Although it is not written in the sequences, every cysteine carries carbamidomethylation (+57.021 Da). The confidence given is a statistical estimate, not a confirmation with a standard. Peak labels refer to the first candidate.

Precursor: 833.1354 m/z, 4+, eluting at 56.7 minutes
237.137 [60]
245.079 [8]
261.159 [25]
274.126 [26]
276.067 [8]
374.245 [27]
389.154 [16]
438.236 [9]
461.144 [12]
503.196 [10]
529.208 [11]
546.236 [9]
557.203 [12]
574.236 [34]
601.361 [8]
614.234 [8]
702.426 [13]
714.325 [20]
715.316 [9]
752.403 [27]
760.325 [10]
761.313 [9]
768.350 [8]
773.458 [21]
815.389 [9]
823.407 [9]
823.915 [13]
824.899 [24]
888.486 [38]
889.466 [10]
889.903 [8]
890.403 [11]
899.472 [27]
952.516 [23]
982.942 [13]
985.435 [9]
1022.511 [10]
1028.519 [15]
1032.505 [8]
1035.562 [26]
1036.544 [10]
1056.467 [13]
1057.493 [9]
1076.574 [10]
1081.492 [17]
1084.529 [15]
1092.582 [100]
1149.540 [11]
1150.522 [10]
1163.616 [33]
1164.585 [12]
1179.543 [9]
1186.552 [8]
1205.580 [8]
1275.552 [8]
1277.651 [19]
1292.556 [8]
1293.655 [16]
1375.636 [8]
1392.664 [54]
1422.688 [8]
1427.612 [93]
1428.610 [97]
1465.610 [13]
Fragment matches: 1465.610 (y11), 889.903 (y14^2+), 982.942 (y15^2+), 1056.467 (y16^2+), 574.236 (b5-17), 890.403 (y14^2+ 13C)
Proposed peptides: {"QGYNQWQQGQFWGQKPWSQHYHQGYY": 0.60}
Observed mass: 3328.512 Da

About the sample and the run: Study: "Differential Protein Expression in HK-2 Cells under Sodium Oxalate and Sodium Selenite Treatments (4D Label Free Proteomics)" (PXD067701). Derived from Homo sapiens. Human proximal tubular HK-2 cells were exposed to sodium oxalate (with sodium selenite also studied) to investigate oxalate-induced injury and ferroptosis by label-free proteomics. These runs hold untreated HK-2 cells and sodium oxalate-treated cells, three replicates each. Sample conditions: strain: HK-2; material: cells. Protease: trypsin. Mass spectrometer: Q Exactive. Fragmentation method: HCD.